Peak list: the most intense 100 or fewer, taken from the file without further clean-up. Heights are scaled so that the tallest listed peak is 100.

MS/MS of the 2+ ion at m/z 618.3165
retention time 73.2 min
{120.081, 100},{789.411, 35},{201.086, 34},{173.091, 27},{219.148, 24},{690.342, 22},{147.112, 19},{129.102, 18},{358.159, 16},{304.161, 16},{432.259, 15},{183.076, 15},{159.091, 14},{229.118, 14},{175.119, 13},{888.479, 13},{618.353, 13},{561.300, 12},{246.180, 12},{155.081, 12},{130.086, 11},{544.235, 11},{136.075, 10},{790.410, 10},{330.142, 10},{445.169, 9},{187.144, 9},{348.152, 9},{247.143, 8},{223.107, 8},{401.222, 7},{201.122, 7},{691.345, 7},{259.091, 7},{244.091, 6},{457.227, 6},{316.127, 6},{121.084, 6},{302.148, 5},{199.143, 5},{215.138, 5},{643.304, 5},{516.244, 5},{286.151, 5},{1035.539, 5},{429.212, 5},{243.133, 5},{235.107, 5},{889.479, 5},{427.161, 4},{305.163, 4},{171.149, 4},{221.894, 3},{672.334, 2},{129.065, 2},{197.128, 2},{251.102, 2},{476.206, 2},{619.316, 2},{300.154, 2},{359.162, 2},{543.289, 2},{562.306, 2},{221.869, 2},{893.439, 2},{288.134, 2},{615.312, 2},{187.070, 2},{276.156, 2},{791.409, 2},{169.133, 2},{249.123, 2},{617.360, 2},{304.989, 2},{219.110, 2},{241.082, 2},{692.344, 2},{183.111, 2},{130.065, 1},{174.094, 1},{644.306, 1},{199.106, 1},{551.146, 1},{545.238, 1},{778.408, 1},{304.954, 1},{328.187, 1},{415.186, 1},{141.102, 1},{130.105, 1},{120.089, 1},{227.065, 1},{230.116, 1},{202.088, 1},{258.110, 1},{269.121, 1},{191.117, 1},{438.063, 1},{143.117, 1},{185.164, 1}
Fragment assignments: 147.112 y1, 246.180 y2, 432.259 y3, 561.300 y4, 690.342 y5, 789.411 y6, 888.479 y7, 1035.539 y8, 201.086 b2, 348.152 b3, 129.102 y1-H2O, 130.086 y1-NH3, 543.289 y4-H2O, 672.334 y5-H2O, 183.076 b2-H2O, 330.142 b3-H2O, 429.212 b4-H2O, 173.091 a2, 171.149 int VV-CO, 191.117 int AF-CO, 199.143 int VV, 201.122 int VE-CO, 219.110 int AF, 219.148 int FV-CO, 229.118 int VE, 241.082 int EE-H2O, 247.143 int FV, 259.091 int EE, 286.151 int WV, 288.134 int EW-CO, 316.127 int EW, 328.187 int VVE, 358.159 int VEE, 427.161 int EEW-H2O, 445.169 int EEW, 457.227 int VVEE, 544.235 int VEEW, 120.081 immonium F, 159.091 immonium W, 121.084 immonium F isotope, 130.105 y1-H2O isotope, 174.094 a2 isotope, 202.088 b2 isotope, 359.162 int VEE isotope, 545.238 int VEEW isotope, 562.306 y4 isotope, 691.345 y5 isotope, 692.344 y5 2nd isotope, 790.410 y6 isotope, 791.409 y6 2nd isotope, 889.479 y7 isotope
Candidates, best first:
* EAFVVEEWVK - 99%
Modifications: none
Elemental formula: C59H86N12O17
Explained intensity: 75%
Bond coverage: 8 of 9
Protein: Coatomer subunit beta' (Copb2, O55029)
Observed mass: 1234.618 Da
Order not shown by the fragments: E1-A2

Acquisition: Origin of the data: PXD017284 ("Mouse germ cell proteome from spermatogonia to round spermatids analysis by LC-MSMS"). The sample analysed here came from Mus musculus. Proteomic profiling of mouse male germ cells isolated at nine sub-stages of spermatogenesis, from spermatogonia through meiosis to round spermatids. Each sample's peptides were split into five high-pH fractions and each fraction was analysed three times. Conditions of this sample: material: male germ cells; fraction: fraction 1. Digestion: trypsin. Instrument used: Q Exactive HF. Fragmentation used: HCD.